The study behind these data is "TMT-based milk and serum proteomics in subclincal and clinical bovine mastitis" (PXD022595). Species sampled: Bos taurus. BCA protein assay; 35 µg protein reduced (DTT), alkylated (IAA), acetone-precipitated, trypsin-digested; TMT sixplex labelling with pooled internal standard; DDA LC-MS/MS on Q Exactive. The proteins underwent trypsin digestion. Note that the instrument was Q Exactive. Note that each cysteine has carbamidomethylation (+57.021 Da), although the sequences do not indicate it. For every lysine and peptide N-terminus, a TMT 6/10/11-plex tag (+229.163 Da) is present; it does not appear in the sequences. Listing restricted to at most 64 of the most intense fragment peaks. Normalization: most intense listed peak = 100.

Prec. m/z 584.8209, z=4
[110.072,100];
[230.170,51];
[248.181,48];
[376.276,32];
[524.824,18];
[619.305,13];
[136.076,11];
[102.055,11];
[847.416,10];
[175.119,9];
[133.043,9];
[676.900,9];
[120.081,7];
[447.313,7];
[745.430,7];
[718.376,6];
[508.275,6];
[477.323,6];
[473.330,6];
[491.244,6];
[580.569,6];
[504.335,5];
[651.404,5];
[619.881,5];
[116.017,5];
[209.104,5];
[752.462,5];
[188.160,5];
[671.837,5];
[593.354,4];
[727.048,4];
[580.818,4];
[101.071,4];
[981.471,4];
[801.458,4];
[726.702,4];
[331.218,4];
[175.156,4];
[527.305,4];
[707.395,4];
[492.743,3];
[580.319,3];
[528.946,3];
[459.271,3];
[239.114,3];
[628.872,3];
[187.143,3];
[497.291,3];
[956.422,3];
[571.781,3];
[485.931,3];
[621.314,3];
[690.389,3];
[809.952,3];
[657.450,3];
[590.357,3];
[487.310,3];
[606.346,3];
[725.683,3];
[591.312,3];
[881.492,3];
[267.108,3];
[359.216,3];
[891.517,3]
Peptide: TCQVEHNKETFQK
Match confidence: 99%
Modifications: only the fixed ones
Elemental formula: C93[13C]12H169N24[15N]3O30S
Observed mass: 2335.254 Da
Assignments: imm(H) at 110.072, cleaved tag at 230.170, y1 at 376.276, b3 at 619.305, imm(E) at 102.055, b5 at 847.416, imm(C(cam)) at 133.043, y7²⁺ at 676.900, imm(F) at 120.081, y8²⁺ at 745.430, b4 at 718.376, b2 at 491.244, parent-NH3⁴⁺ at 580.569, y2 at 504.335, y3 at 651.404, y6²⁺ at 619.881, parent-NH3⁴⁺ 13C at 580.818, imm(Q) at 101.071, b1 at 331.218, b6²⁺ at 492.743, parent-H2O⁴⁺ at 580.319, b9³⁺ at 528.946, internal-EH-CO at 239.114, y8³⁺ at 497.291, b8³⁺ at 485.931, y9²⁺ at 809.952, y2-NH3 at 487.310, a3 at 591.312, y5 at 881.492, internal-EH at 267.108